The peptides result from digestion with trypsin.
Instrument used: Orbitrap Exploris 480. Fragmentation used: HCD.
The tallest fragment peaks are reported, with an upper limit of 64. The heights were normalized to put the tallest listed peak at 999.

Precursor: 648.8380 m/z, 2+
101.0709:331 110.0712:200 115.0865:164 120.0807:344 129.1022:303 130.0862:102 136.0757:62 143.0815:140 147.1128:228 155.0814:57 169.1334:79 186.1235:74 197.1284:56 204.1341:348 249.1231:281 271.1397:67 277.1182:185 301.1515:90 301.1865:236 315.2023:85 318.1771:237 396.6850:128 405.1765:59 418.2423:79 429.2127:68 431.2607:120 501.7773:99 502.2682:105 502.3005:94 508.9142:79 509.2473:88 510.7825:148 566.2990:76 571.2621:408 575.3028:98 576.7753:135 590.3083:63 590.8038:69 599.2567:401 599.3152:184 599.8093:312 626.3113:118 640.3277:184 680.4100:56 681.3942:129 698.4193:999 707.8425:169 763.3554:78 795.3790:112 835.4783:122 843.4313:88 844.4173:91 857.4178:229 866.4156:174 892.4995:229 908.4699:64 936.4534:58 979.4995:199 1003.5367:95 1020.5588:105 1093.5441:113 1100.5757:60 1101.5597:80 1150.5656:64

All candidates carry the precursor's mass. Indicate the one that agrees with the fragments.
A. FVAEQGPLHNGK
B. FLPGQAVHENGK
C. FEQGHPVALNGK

FEQGHPVALNGK (C). Series b and y, matched ions: 7 for A, 7 for B and 21 for C.

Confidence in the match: very high
Matched peaks: y1 = 147.1128, y2 = 204.1341, y3 = 318.1771, y4 = 431.2607, y5 = 502.3005, y6++ = 301.1865, y7 = 698.4193, y8 = 835.4783, y8++ = 418.2423, y9 = 892.4995, y10 = 1020.5588, y10++ = 510.7825, y11++ = 575.3028, b2 = 277.1182, b3 = 405.1765, b5 = 599.2567, b7 = 795.3790, b8 = 866.4156, b9 = 979.4995, b10 = 1093.5441, b11 = 1150.5656, y1-H2O = 129.1022, y1-NH3 = 130.0862, y2-H2O = 186.1235, y3-NH3 = 301.1515, y7-NH3 = 681.3942, y10-NH3 = 1003.5367, y10-NH3++ = 502.2682, y11-H2O++ = 566.2990, a2 = 249.1231, a5 = 571.2621, prec-NH3++ = 640.3277, int. PV-CO = 169.1334, int. PV = 197.1284, imm Q = 101.0709, imm H = 110.0712, imm F = 120.0807